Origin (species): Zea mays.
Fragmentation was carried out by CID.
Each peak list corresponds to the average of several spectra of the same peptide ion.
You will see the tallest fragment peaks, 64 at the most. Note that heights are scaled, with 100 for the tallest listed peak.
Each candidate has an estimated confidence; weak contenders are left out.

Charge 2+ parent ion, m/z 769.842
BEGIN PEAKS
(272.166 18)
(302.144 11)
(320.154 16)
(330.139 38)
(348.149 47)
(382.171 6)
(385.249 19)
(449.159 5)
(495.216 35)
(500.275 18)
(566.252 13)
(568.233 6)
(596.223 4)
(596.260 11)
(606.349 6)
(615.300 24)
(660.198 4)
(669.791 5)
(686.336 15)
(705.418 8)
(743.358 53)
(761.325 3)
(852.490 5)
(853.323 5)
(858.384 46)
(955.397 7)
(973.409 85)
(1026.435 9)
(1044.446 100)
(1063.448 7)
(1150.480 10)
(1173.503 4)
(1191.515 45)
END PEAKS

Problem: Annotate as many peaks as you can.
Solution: 272.17: y(2) +PR | 385.25: y(3) +L | 500.28: y(4) +D | 615.30: y(5) +D | 686.34: y(6) +A | 743.36: y(7) +G | 858.38: y(8) +D | 973.41: y(9) +D | 1044.45: y(10) +A | 1191.52: y(11) +F | 596.26: y(11) 2+ | 669.79: y(12) 2+ +F | 348.15: b(3) +[Acetyl]-ASF | 495.22: b(4) +F | 566.25: b(5) +A | 853.32: b(8) +DDG | 955.40: y(9)-H2O | 1026.44: y(10)-H2O | 1173.50: y(11)-H2O | 330.14: b(3)-H2O | 320.15: a(3) | 382.17: internal SFF | 449.16: internal FADD

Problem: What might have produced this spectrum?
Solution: [Acetyl]-ASFFADDGADDLPR - very high

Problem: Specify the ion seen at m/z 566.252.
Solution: m/z 566.252 represents b(5), namely the first 5 residues (ASFFA), charge 1+.